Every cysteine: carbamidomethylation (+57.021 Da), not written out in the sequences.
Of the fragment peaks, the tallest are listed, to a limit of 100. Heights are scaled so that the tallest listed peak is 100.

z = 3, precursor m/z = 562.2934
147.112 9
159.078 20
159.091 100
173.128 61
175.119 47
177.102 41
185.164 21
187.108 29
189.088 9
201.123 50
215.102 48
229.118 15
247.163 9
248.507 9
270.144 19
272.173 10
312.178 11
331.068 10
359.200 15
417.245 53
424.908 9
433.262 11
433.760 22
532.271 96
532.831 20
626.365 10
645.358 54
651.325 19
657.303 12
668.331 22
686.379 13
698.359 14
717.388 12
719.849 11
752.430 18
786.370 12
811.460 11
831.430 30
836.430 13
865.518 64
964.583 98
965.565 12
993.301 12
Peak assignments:
| m/z | ion |
|---|---|
| 159.091 | immonium W |
| 532.271 | y4 |
| 645.358 | y5 |
| 417.245 | y3 |
| 175.119 | y1 |
| 831.430 | y6 |
| 159.078 | b2 |
| 836.430 | b9-H2O |
Ranking: {"SAGTHVSTLWLDIER": "90%"}
Mods: none | Molecular formula: C74H117N21O24 | Monoisotopic mass: 1683.8580 Da | Error: +0.2 ppm | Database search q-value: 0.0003 | Measured neutral mass: 1683.858 Da

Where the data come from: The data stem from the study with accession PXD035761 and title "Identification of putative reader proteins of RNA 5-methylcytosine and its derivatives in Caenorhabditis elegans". The sample originates from Caenorhabditis elegans. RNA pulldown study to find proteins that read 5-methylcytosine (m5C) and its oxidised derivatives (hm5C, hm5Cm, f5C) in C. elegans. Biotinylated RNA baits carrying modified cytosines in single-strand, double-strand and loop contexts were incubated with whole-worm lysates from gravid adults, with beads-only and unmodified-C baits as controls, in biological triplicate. Sample details: material: whole worm lysate, RNA bait pulldown; time: gravid adult; medium: NGM plates with E. coli HB101. Cleavage enzyme: trypsin. The experiment used Q Exactive as its mass spectrometer. These are deconvoluted peaks, so an ion of higher charge, the precursor included, can appear at its 1+ m/z.